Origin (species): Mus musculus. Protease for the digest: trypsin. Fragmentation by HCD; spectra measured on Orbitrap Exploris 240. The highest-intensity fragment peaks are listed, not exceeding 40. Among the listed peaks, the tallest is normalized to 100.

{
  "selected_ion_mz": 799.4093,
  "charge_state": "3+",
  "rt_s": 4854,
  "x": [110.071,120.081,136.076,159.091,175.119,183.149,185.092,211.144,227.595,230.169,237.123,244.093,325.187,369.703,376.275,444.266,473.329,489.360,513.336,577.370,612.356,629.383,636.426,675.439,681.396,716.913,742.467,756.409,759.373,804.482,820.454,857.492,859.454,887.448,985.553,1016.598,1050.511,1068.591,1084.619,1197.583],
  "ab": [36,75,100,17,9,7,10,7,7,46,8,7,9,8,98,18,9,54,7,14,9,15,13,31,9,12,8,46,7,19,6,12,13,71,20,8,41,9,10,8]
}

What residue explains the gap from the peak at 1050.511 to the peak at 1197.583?
gap=147.072; residue=phenylalanine (F); residue mass=147.068

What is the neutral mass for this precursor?
Evaluating 3 × (m/z − 1.00728) gives 2395.206 Da.

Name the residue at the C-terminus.
Lysine, written K.

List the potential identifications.
[TMT6plex]-DVPASGMYFMTYEWLK[TMT6plex]
Chance of being right: 99%
Could also be: nothing close

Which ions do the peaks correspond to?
[(376.275, "y1"), (489.360, "y2"), (675.439, "y3"), (804.482, "y4"), (1068.591, "y6"), (444.266, "b2"), (612.356, "b4"), (756.409, "b6"), (887.448, "b7"), (1050.511, "b8"), (1197.583, "b9"), (859.454, "a7"), (120.081, "F immonium"), (136.076, "Y immonium"), (159.091, "W immonium"), (230.169, "cleaved tag")]
Likely also present: [TMT6plex]-GQLTIDQVFPYPSVLSEEQAQFLK[TMT6plex]/4 at m/z 799.69, with b4 629.383, y3 636.426, b5 742.467, b6 857.492, b7 985.553, b8 1084.619